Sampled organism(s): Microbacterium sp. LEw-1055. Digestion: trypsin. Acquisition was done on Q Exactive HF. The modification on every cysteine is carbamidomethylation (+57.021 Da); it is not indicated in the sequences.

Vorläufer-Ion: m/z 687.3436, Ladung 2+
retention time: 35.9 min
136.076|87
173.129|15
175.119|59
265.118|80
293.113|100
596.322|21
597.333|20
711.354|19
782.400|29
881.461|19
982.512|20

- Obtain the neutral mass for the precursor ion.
  Applying (m/z − 1.00728) × 2 yields 1372.673 Da.

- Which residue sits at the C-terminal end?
  Arginine (R)

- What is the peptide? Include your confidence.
  YEVTVADGNIHR
ID confidence: confident
Lower-ranked matches: none close

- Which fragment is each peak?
  136.076 is Imm-Y | 175.119 is y1 | 265.118 is a2 | 293.113 is b2 | 596.322 is y5 | 711.354 is y6 | 782.400 is y7 | 881.461 is y8 | 982.512 is y9

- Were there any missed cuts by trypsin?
  Zero.

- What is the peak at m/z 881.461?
  The ion y8 gives the peak at m/z 881.461; it corresponds to the last 8 residues (VADGNIHR), charge 1+.

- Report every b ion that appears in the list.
  b2.